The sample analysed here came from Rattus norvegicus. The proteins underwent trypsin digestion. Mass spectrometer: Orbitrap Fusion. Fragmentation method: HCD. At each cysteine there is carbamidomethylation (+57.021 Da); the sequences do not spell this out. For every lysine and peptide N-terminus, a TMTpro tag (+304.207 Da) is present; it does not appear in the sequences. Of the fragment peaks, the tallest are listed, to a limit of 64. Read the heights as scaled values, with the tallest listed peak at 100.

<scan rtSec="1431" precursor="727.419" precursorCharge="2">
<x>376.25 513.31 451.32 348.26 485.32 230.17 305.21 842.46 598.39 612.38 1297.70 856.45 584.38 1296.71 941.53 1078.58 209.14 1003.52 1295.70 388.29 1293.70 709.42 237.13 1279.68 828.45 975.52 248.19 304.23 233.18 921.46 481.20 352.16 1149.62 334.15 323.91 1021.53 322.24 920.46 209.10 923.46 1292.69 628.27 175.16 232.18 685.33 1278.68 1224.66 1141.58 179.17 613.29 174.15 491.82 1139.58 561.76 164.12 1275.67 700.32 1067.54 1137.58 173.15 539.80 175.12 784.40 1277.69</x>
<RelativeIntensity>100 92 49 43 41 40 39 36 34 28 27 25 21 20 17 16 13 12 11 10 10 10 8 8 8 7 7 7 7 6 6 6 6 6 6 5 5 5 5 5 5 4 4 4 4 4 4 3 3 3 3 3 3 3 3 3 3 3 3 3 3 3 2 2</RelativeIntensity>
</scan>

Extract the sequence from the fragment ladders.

For precursor m/z 727.419 and charge 2+: neutral mass 1452.823 Da.

y series, reading in from the C-terminus, initial value water plus a proton (19.018):
y1 451.32: +432.30 = K(+304.21)
y2 598.39: +147.07 = F
y4 842.46: +244.07 = a gap that fits D + E, or M(+15.99) + P (order open)
y5 941.53: +99.07 = V
y6 1078.58: +137.05 = H
Final y -> MH+: 375.25 = A with the terminal +304.21

b ladder, read from the N-terminal end, beginning with a proton (1.007):
b1 376.25: +375.24 = A with the terminal +304.21
b2 513.31: +137.06 = H
b3 612.38: +99.07 = V
b5 856.45: +244.07 = a gap that fits D + E, or M(+15.99) + P (order open)
b6 1003.52: +147.07 = F
The gap from the last b ion to the whole peptide (MH+, less water) is 432.30, which corresponds to K(+304.21)

Reading, N- to C-terminus: AHV<gap 244.07>FK (unresolved stretches are given as masses).

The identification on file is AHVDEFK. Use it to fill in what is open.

244.07 = DE (calculated 244.070)
Whole peptide: calculated 1452.822 Da, measured 1452.823.

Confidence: high
Ion assignments:
376.25 → b1
513.31 → b2
451.32 → y1
348.26 → a1
485.32 → a2
305.21 → cleaved tag
842.46 → y4
598.39 → y2
612.38 → b3
856.45 → b5
584.38 → a3
941.53 → y5
1078.58 → y6
209.14 → HV-CO internal
1003.52 → b6
709.42 → y3-H2O
237.13 → HV internal
828.45 → a5
975.52 → a6
481.20 → HVDE internal
352.16 → HVD internal
539.80 → y6++